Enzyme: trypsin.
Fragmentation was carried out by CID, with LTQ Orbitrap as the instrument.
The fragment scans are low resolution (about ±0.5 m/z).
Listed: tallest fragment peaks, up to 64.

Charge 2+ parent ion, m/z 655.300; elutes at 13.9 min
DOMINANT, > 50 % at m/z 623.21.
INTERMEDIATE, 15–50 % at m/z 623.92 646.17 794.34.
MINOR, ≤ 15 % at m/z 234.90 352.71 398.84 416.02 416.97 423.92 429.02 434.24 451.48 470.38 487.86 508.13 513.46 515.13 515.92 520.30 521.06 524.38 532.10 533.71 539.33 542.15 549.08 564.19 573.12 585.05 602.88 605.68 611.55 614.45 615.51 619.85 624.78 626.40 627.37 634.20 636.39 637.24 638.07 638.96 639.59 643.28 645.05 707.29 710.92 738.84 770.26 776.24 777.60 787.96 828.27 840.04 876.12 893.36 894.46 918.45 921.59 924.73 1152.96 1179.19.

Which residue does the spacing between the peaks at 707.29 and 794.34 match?
Gap 87.05: serine (S), residue mass 87.03.

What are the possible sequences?
[Gln->pyro-Glu]-QASM[Oxidation]VSASDMKR
Estimated probability: 99%

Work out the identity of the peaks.
mz,ion
794.34,y7
646.17,precursor-H2O^2
636.39,y5
707.29,y6
398.84,b4-H2O
416.97,b4
893.36,y8
515.92,b5
894.46,y8+i
532.10,y4-NH3
776.24,y7-H2O
585.05,b6-H2O
549.08,y4
876.12,b9
434.24,y3

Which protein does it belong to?
Large ribosomal subunit protein bL35 (rpmI, A0A2T5IR04), residues 46 to 57.